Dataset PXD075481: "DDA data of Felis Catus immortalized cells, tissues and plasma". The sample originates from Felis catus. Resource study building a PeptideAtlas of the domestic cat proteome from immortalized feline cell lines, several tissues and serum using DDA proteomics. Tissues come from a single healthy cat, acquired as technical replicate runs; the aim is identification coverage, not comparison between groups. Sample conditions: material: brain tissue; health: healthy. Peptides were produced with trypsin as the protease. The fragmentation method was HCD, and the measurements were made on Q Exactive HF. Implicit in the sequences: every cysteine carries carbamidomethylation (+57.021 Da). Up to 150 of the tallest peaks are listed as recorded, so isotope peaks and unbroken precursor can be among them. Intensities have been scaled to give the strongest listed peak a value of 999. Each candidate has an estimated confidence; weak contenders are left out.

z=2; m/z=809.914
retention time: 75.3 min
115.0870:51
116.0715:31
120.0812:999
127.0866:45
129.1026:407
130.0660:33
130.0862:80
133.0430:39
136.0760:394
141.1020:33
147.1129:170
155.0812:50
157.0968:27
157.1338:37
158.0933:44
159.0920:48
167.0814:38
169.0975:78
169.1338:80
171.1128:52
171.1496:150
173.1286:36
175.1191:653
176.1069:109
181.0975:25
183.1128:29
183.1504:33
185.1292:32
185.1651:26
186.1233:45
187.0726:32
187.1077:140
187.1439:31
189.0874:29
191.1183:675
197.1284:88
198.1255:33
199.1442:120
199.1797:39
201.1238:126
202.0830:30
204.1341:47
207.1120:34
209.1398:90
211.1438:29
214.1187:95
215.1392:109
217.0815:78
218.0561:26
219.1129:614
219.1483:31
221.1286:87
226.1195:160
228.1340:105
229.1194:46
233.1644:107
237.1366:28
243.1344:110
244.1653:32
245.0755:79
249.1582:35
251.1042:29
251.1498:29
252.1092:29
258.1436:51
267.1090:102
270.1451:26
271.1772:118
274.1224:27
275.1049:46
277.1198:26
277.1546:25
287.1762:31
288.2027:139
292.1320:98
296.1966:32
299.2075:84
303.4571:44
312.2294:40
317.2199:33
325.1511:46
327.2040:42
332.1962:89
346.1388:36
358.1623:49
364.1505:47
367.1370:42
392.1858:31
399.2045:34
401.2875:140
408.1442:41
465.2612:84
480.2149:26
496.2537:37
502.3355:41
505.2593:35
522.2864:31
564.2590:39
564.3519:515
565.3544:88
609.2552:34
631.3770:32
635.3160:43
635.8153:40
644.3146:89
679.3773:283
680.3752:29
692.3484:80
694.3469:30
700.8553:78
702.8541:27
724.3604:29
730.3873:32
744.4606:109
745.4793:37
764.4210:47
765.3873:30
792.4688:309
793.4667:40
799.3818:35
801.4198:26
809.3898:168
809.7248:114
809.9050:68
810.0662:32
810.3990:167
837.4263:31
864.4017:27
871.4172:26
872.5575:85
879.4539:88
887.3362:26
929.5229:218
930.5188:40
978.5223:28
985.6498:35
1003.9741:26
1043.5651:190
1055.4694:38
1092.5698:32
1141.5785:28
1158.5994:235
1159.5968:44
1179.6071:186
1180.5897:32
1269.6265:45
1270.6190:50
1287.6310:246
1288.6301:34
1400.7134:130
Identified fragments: y1 +R (175.1191); y2 +I (288.2027); y3 +I (401.2875); y4 +Y (564.3519); y5 +D (679.3773); y6 +L (792.4688); y7 +H (929.5229); y7(2+) (465.2612); y8 +N (1043.5651); y8(2+) (522.2864); y9 +D (1158.5994); y10 +E (1287.6310); y10(2+) (644.3146); y11 +L (1400.7134); y11(2+) (700.8553); b2 +AF (219.1129); b3 +L (332.1962); b9 (1055.4694); y1-NH3 (158.0933); y2-NH3 (271.1772); y9-NH3 (1141.5785); y10-H2O (1269.6265); y10-NH3 (1270.6190); y10-H2O(2+) (635.3160); y11-NH3(2+) (692.3484); y12-H2O(2+) (765.3873); a2 (191.1183); int. LD-CO (201.1238); int. LE-CO (215.1392); int. ED-CO (217.0815); int. LD (229.1194); int. LE (243.1344); int. ED (245.0755); int. YI-CO (249.1582); int. HL (251.1498); int. NH (252.1092); int. YI (277.1546); int. LED (358.1623); int. DNH (367.1370); Imm-F (120.0812); Imm-Y (136.0760); y4 iso1 (565.3544); y10-H2O(2+) iso1 (635.8153); y5 iso1 (680.3752); y6 iso1 (793.4667); y7 iso1 (930.5188); y9 iso1 (1159.5968); y10 iso1 (1288.6301)
Proposed peptides: {"AFLEDNHLDYIIR": 0.99}
Modified residues: none
Theoretical neutral mass: 1617.8151 Da
Matched intensity: 56%
Bond coverage: 11 of 12
Protein: Serine/threonine-protein phosphatase (PPP5C, A0ABI8A694)
Species: Felis catus
Precursor neutral mass: 1617.813 Da
Order not shown by the fragments: A1-F2